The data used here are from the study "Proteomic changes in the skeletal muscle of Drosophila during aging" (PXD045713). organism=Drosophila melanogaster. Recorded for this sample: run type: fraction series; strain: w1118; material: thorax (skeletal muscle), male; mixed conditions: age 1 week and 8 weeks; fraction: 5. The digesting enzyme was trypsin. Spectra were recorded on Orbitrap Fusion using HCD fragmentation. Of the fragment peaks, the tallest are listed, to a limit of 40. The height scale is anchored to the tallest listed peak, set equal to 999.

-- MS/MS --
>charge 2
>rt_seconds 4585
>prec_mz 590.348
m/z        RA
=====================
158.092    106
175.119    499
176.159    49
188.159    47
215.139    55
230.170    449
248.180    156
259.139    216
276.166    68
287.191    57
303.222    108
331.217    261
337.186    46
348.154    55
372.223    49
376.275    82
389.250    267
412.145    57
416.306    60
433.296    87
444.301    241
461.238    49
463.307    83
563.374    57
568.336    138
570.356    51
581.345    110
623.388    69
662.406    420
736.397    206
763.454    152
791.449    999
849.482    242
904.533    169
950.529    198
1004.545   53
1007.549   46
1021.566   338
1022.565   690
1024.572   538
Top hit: [+229.1629]-TLFAEITR - 99%
Modifications: a TMT 6/10/11-plex tag on the N-terminus; Calculated mass: 1178.6862 Da; Share of listed intensity explained: 63%; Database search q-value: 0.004; Residues the ladder does not order: F3-A4
Peak annotations: 791.449 b(5), 175.119 y(1), 230.170 cleaved tag, 662.406 b(4), 389.250 y(3), 331.217 b(1), 849.482 y(7), 444.301 b(2), 259.139 y(2)-NH3, 736.397 y(6), 904.533 b(6), 763.454 a(5), 581.345 precursor-H2O++, 303.222 a(1), 158.092 y(1)-NH3, 276.166 y(2), 416.306 a(2), 563.374 a(3), 348.154 int FAE, 215.139 int IT, 372.223 y(3)-NH3, 461.238 int LFAE